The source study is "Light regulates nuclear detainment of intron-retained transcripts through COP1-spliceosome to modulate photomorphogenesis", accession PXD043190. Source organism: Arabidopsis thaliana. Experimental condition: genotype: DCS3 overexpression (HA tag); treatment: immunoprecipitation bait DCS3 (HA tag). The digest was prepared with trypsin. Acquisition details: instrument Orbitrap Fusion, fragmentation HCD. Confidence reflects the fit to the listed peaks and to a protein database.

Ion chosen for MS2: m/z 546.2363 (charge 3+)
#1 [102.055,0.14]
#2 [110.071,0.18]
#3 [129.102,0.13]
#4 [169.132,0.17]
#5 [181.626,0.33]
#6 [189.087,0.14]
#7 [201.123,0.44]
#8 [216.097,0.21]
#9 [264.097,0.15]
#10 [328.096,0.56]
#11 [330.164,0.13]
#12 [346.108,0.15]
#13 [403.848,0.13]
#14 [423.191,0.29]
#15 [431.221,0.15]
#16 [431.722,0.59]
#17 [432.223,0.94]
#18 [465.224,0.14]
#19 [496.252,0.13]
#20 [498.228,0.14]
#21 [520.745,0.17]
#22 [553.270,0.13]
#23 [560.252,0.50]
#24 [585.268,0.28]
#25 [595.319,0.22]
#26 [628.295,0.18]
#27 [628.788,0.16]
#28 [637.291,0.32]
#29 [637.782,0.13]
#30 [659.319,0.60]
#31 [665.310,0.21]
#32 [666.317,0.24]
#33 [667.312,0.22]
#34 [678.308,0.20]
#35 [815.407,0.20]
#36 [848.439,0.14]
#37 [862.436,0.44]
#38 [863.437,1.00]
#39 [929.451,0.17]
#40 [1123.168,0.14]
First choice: ESM(ox)SQENGVVHM(ox)EK (fairly high, 90%)
PTMs: oxidation on M3 and oxidation on M12
Mass error: +0.1 ppm
Explained intensity: 39%
Bonds covered: 6 of 13
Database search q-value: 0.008
Marked peaks:
#1 [102.055,0.14] <a1>
#2 [110.071,0.18] <imm. H>
#3 [129.102,0.13] <y1-H2O>
#4 [169.132,0.17] <unknown>
#5 [181.626,0.33] <unknown>
#6 [189.087,0.14] <a2>
#7 [201.123,0.44] <unknown>
#8 [216.097,0.21] <unknown>
#9 [264.097,0.15] <unknown>
#10 [328.096,0.56] <unknown>
#11 [330.164,0.13] <y5 2+>
#12 [346.108,0.15] <b3-H2O>
#13 [403.848,0.13] <unknown>
#14 [423.191,0.29] <y3>
#15 [431.221,0.15] <unknown>
#16 [431.722,0.59] <unknown>
#17 [432.223,0.94] <unknown>
#18 [465.224,0.14] <y8 2+>
#19 [496.252,0.13] <y4-CH4SO>
#20 [498.228,0.14] <unknown>
#21 [520.745,0.17] <y9-H2O 2+>
#22 [553.270,0.13] <unknown>
#23 [560.252,0.50] <y4>
#24 [585.268,0.28] <y10-NH3 2+>
#25 [595.319,0.22] <y5-CH4SO>
#26 [628.295,0.18] <y11-H2O 2+>
#27 [628.788,0.16] <y11-NH3 2+>
#28 [637.291,0.32] <y11 2+>
#29 [637.782,0.13] <unknown>
#30 [659.319,0.60] <y5>
#31 [665.310,0.21] <unknown>
#32 [666.317,0.24] <unknown>
#33 [667.312,0.22] <unknown>
#34 [678.308,0.20] <unknown>
#35 [815.407,0.20] <y7>
#36 [848.439,0.14] <unknown>
#37 [862.436,0.44] <unknown>
#38 [863.437,1.00] <unknown>
#39 [929.451,0.17] <y8>
#40 [1123.168,0.14] <unknown>